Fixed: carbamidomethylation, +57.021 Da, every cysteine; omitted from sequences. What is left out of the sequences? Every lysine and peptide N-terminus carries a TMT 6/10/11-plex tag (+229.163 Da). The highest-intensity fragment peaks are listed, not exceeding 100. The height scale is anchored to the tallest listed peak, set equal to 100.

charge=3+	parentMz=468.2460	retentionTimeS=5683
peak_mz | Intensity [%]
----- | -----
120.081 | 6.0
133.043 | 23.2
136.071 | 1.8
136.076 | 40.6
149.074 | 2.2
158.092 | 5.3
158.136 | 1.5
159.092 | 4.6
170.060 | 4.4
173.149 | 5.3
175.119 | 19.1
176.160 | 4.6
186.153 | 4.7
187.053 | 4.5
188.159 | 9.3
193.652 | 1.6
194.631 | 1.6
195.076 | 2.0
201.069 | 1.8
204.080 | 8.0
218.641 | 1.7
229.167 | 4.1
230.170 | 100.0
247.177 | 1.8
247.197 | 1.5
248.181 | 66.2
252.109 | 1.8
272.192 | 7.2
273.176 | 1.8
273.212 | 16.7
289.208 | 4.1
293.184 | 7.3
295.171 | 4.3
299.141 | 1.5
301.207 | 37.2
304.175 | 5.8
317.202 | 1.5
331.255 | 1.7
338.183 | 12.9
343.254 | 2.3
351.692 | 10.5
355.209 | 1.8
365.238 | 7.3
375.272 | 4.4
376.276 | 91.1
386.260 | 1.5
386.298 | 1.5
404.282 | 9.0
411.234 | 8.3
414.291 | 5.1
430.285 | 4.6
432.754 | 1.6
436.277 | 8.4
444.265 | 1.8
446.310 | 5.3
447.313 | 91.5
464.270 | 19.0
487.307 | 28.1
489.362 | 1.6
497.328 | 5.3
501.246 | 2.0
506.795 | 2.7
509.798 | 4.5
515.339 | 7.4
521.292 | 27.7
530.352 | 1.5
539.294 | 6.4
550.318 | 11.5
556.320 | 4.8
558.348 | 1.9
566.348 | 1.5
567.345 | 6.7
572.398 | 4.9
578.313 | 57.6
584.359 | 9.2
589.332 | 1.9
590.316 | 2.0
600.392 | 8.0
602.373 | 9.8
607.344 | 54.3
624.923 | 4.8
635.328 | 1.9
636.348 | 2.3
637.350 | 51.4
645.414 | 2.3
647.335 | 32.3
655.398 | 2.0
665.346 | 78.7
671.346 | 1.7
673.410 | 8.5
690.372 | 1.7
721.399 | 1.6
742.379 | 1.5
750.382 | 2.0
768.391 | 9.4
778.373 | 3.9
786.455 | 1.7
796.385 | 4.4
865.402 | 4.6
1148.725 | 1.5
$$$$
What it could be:
* AYGGSMCAK (confidence 99%)
PTMs: only the fixed ones | Elemental formula: C54[13C]8H101N13[15N]2O17S2 | Calculated monoisotopic mass: 1401.7150 Da | Intensity explained: 66% | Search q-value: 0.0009 | Protein: Large ribosomal subunit protein eL34 (RPL34, P49207) | Organism: Homo sapiens | Stretches of unproven order: none
Ion assignments: 133.043 = imm C(cam), 136.076 = imm Y, 230.170 = whole tag, 273.212 = a1, 301.207 = b1, 304.175 = y3²⁺, 376.276 = y1, 430.285 = y2-NH3, 436.277 = a2, 447.313 = y2, 464.270 = b2, 521.292 = b3, 550.318 = a4, 578.313 = b4, 589.332 = y3-H2O, 590.316 = y3-NH3, 607.344 = y3, 637.350 = a5, 647.335 = b5-H2O, 665.346 = b5, 768.391 = a6, 778.373 = b6-H2O, 796.385 = b6, 865.402 = y6-NH3

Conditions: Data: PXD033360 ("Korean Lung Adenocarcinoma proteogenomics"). Sample from Homo sapiens. Sample details: material: lung tissue; clinical group: never-smoker lung adenocarcinoma without EGFR or ALK alteration; extract: tryptic peptides, high-pH reversed-phase fraction, global proteome; fraction: 6. Enzyme: trypsin. Measured on Q Exactive (HCD).